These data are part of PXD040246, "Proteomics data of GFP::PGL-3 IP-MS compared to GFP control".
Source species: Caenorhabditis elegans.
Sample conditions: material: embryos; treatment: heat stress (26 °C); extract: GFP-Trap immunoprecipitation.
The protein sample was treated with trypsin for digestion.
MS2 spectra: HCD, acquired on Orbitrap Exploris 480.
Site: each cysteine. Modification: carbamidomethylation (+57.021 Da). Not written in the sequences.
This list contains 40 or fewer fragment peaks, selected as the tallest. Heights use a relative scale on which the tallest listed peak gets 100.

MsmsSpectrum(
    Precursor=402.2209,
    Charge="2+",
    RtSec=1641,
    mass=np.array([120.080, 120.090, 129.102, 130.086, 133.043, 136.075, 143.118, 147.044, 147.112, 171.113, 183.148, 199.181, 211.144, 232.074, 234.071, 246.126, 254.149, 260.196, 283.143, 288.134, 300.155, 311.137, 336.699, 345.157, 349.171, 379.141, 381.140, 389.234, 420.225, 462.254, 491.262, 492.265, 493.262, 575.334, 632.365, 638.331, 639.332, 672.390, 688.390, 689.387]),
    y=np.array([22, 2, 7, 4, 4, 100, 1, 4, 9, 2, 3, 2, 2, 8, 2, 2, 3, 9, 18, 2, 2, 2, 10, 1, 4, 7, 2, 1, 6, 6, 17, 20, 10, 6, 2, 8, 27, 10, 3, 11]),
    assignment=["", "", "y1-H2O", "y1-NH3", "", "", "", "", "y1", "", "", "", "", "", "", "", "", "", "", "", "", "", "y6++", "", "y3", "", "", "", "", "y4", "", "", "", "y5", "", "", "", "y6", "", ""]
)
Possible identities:
* MPILSDK (confidence 0.85)
Modified residues: none; Mass error: +1.7 ppm; Backbone bonds with an ion: 5 of 6; Measured neutral mass: 802.427 Da